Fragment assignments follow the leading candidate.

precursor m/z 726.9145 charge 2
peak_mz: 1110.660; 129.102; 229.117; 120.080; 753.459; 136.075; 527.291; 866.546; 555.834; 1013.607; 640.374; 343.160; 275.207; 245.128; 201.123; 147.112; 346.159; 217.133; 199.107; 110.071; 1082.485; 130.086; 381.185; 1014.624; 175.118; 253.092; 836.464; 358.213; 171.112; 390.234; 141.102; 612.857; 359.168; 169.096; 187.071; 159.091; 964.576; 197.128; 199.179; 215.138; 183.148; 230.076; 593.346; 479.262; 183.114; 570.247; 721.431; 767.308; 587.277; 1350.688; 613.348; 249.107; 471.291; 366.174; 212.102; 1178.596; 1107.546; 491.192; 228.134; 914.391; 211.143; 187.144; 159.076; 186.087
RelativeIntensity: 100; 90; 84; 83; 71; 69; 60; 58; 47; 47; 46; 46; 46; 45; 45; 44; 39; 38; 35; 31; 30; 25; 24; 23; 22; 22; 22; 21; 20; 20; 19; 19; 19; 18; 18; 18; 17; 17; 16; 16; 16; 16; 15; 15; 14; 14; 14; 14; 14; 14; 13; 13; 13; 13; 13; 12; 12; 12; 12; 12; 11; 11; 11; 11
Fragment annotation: 110.071 (H immonium) | 120.080 (F immonium) | 129.102 (y1-H2O) | 130.086 (y1-NH3) | 147.112 (y1) | 201.123 (a2) | 212.102 (int(NP)) | 217.133 (int(PF-CO)) | 229.117 (b2) | 230.076 (int(DN)) | 245.128 (int(PF)) | 253.092 (int(HD)) | 275.207 (y2) | 343.160 (b3) | 358.213 (int(PFI)) | 359.168 (int(NPF)) | 366.174 (int(LHD)) | 381.185 (int(HDK)) | 390.234 (y3) | 471.291 (int(PFIL)) | 479.262 (int(LLHD)) | 527.291 (y4) | 555.834 (y9^2) | 587.277 (b5) | 612.857 (y10^2) | 640.374 (y5) | 721.431 (int(PFILLH)) | 753.459 (y6) | 866.546 (y7) | 1013.607 (y8) | 1110.660 (y9)
Likeliest peptide: LDNPFILLHDKK (confident)
Monoisotopic mass: 1451.8136 Da; Mass error: +0.5 ppm; Cleavages seen: 10 of 11; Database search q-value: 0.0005; Measured neutral mass: 1451.814 Da; Peptide ends: one end was not made by the enzyme; Residues the ladder does not order: L1-D2

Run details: Sample conditions: organism: human gut metagenome; material: feces (ex vivo cultured gut microbiota). The sample was digested using trypsin. The instrument was Orbitrap Exploris 480, and the fragmentation method was HCD.